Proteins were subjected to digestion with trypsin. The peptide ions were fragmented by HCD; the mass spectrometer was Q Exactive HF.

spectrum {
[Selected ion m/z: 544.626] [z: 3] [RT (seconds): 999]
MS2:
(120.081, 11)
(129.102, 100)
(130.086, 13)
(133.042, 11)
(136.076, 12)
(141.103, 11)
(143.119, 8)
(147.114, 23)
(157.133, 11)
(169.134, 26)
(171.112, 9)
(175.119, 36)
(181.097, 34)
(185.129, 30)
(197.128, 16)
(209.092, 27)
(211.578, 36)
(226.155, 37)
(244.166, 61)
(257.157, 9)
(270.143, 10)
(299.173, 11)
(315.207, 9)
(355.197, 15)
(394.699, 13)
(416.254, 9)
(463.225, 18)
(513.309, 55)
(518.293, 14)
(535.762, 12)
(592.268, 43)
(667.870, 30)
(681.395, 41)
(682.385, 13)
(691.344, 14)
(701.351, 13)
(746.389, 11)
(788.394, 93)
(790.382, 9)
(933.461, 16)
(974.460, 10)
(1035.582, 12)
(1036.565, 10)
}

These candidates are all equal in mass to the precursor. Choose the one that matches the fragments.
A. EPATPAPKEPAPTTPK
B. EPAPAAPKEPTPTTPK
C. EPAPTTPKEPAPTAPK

C (EPAPTTPKEPAPTAPK).

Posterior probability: 0.99
Interpreted peaks:
129.102: y1-H2O
244.166: y2
513.309: y5
681.395: y7
226.155: y2-H2O
667.870: y13^2
209.092: b2-H2O
147.114: y1
933.461: b9-H2O
355.197: internal-PKE
518.293: y10^2
130.086: y1-NH3
1035.582: y10
270.143: a3
257.157: y5^2
315.207: y3
416.254: y4